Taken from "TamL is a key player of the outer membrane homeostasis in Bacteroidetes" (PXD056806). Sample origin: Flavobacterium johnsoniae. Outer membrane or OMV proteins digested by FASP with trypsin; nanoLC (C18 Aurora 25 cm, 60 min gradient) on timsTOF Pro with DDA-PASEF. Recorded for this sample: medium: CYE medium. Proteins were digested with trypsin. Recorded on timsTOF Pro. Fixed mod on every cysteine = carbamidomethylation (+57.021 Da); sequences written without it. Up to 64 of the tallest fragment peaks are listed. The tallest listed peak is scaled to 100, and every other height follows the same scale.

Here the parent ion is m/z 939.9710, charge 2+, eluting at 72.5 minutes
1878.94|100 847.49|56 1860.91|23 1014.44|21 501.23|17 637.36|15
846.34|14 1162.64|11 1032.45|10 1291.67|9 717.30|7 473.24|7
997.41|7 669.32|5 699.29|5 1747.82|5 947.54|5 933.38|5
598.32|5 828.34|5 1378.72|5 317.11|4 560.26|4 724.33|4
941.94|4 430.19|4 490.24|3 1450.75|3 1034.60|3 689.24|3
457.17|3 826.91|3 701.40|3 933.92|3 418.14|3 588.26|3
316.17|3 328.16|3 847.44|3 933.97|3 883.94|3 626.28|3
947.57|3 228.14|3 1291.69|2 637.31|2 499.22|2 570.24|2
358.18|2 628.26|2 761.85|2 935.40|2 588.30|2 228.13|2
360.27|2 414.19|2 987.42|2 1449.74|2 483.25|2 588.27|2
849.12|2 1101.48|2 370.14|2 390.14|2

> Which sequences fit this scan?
{"INSDASEESVPIYDVLK": "almost certain, 99%"}

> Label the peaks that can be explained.
mz,ion
637.36,y5
847.49,y7
1162.64,y10
1291.69,y11
1378.72,y12
1449.74,y13
228.14,b2
430.19,b4
501.23,b5
588.26,b6
717.30,b7
846.34,b8
933.38,b9
1032.45,b10
1747.82,y16-H2O
699.29,b7-H2O
828.34,b8-H2O
1014.44,b10-H2O
473.24,a5
1878.94,precursor
317.11,int NSD
588.30,int PIYDV
1450.75,y13 isotope

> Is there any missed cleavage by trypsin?
None were missed.